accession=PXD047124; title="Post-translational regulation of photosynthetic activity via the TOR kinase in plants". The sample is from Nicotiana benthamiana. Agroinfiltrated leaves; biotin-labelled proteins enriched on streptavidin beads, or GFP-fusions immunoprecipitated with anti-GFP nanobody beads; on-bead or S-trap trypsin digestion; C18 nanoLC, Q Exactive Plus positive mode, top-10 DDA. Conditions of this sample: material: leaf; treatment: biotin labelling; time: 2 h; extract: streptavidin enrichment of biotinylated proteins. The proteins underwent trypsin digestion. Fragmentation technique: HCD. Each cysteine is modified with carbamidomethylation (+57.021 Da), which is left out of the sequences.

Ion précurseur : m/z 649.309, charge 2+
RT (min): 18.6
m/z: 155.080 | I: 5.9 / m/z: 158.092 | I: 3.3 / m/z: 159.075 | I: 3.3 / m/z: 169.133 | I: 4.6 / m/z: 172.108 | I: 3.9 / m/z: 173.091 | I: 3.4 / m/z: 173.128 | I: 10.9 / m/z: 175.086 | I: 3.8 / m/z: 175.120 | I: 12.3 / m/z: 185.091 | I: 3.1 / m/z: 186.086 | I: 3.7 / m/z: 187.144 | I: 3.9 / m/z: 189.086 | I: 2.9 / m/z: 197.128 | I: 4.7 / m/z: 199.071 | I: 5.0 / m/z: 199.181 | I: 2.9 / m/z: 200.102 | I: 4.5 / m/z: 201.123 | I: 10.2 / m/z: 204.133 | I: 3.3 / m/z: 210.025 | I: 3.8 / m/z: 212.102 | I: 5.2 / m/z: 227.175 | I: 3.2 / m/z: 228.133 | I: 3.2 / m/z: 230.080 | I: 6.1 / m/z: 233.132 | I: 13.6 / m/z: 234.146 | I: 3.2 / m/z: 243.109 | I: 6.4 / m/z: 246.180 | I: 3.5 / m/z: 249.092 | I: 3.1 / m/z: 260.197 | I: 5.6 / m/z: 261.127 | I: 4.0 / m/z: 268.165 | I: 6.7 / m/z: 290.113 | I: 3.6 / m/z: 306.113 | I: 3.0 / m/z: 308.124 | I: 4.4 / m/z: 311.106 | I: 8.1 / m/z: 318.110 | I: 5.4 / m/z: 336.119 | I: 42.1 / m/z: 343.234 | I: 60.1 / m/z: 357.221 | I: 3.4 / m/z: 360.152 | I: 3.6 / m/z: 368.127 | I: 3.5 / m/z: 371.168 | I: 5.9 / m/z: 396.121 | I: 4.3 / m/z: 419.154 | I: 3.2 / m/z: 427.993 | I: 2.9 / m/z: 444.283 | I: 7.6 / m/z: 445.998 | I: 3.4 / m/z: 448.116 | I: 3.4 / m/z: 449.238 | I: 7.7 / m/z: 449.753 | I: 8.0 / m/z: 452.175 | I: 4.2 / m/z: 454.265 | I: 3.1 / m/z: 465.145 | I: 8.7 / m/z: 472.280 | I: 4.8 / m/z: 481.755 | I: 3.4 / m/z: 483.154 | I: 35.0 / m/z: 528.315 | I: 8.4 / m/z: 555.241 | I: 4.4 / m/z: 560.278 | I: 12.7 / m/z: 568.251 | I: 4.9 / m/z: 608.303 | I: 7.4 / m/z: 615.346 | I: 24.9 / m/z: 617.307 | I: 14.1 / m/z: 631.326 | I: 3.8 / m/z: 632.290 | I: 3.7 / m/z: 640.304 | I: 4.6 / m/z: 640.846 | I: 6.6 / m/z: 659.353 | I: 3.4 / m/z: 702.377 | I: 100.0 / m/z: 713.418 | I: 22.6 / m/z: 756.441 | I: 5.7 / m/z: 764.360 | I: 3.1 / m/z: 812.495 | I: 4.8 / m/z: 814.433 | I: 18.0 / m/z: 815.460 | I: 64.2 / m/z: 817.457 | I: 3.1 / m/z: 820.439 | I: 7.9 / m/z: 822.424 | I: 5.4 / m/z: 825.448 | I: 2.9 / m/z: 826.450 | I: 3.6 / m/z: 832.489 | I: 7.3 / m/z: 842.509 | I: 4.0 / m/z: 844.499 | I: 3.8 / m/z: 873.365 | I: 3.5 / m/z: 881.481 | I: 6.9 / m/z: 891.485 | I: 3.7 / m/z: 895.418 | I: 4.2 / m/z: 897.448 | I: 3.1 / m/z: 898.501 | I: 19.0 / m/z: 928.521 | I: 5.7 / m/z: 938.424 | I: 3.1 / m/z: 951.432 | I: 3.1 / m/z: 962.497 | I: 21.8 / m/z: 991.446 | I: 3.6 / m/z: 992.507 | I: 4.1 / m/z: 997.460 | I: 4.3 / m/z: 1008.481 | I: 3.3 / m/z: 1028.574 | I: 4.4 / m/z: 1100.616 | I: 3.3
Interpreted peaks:
* 702.377 = y7
* 815.460 = y8
* 343.234 = y3
* 336.119 = b3
* 483.154 = b4
* 615.346 = y6
* 962.497 = y9
* 898.501 = y9-CH4SO
* 617.307 = prec-CH4SO²⁺
* 233.132 = int. M(ox)I-CO
* 173.128 = int. IS-CO
* 201.123 = int. IS
* 465.145 = b4-H2O
* 528.315 = y5
* 311.106 = int. YM(ox)
* 449.753 = y9-CH4SO²⁺
* 318.110 = b3-H2O
* 197.128 = int. PV
* 640.304 = prec-H2O²⁺
* 169.133 = int. PV-CO
* 308.124 = a3
* 261.127 = int. M(ox)I
* 186.086 = int. GQ
* 360.152 = int. SSGQ
* 368.127 = int. GYM(ox)
* 246.180 = y2
* 481.755 = y9²⁺
* 158.092 = int. GQ-CO
* 419.154 = b4-CH4SO
* 454.265 = y4-NH3
Rank 1: DGYM(ox)ISSGQPVK (99%)
Order taken from the database: D1-Y3, G8-Q9, V11-K12